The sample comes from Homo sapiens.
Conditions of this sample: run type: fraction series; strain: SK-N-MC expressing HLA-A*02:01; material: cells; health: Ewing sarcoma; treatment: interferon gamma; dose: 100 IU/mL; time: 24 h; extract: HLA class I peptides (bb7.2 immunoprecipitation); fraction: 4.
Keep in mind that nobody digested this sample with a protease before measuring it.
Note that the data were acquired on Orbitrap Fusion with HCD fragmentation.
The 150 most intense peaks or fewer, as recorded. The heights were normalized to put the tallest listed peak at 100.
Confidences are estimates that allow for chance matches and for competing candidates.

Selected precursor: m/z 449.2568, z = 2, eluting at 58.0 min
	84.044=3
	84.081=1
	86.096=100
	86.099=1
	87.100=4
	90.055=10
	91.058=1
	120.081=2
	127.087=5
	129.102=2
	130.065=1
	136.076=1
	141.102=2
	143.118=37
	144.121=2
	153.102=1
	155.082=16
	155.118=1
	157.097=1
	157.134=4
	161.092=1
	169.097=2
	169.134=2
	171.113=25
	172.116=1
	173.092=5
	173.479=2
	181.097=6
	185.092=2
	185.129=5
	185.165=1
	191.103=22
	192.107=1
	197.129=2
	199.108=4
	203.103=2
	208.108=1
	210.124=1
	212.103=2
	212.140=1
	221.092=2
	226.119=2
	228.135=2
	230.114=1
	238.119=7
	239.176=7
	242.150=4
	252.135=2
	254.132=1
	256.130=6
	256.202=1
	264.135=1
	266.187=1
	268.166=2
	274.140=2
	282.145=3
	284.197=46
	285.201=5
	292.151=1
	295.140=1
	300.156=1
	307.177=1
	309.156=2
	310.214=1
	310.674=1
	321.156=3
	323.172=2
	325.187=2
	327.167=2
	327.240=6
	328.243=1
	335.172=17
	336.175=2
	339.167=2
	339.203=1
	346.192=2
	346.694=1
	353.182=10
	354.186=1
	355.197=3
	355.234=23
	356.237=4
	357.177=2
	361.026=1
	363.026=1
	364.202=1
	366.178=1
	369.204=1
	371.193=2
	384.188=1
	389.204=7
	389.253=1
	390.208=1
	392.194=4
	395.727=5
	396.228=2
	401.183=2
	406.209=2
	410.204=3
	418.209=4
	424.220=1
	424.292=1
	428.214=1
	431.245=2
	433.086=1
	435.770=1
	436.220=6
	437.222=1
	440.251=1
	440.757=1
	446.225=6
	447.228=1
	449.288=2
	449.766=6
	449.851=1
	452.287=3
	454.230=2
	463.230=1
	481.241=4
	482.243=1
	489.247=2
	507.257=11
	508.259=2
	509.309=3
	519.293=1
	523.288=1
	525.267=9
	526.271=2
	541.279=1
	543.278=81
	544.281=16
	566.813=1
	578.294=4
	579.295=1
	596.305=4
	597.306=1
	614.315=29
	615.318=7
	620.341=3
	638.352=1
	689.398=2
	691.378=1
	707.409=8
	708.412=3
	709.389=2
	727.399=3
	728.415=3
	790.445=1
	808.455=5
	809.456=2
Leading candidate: GLIAPGPTTA 0.99
Modifications: none
Calculated mass: 896.4967 Da
Intensity explained: 77%
Backbone bonds with an ion: 8 of 9
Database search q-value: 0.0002
Protein: Protein wntless homolog (WLS, Q5T9L3)
Location: 33-42
Neutral mass: 896.499 Da
Stretches of unproven order: G1-L2
Labelled peaks: 90.055 y(1) | 191.103 y(2) | 292.151 y(3) | 389.204 y(4) | 446.225 y(5) | 543.278 y(6) | 614.315 y(7) | 727.399 y(8) | 171.113 b(2) | 284.197 b(3) | 355.234 b(4) | 452.287 b(5) | 509.309 b(6) | 707.409 b(8) | 808.455 b(9) | 173.092 y(2)-H2O | 274.140 y(3)-H2O | 371.193 y(4)-H2O | 428.214 y(5)-H2O | 525.267 y(6)-H2O | 596.305 y(7)-H2O | 709.389 y(8)-H2O | 153.102 b(2)-H2O | 266.187 b(3)-H2O | 689.398 b(8)-H2O | 790.445 b(9)-H2O | 143.118 a(2) | 256.202 a(3) | 327.240 a(4) | 424.292 a(5) | 440.251 precursor-H2O^2 | 127.087 internal-PG-CO | 141.102 internal-AP-CO | 155.082 internal-PG | 157.134 internal-IA-CO | 169.097 internal-AP | 181.097 internal-PT-H2O | 185.092 internal-TT-H2O | 185.129 internal-IA | 199.108 internal-PT | 203.103 internal-TT | 226.119 internal-APG | 238.119 internal-GPT-H2O | 252.135 internal-PGP | 256.130 internal-GPT | 282.145 internal-PTT-H2O | 300.156 internal-PTT | 323.172 internal-APGP | 339.203 internal-IAPG | 353.182 internal-PGPT | 357.177 internal-GPTT | 454.230 internal-PGPTT | 86.096 Imm-L/I | 87.100 Imm-L/I isotope | 91.058 y(1) isotope | 144.121 a(2) isotope | 172.116 b(2) isotope | 192.107 y(2) isotope | 285.201 b(3) isotope | 328.243 a(4) isotope | 354.186 internal-PGPT isotope | 356.237 b(4) isotope | 390.208 y(4) isotope | 440.757 precursor-H2O^2 isotope | 447.228 y(5) isotope | 526.271 y(6)-H2O isotope | 544.281 y(6) isotope | 597.306 y(7)-H2O isotope | 615.318 y(7) isotope | 708.412 b(8) isotope | 809.456 b(9) isotope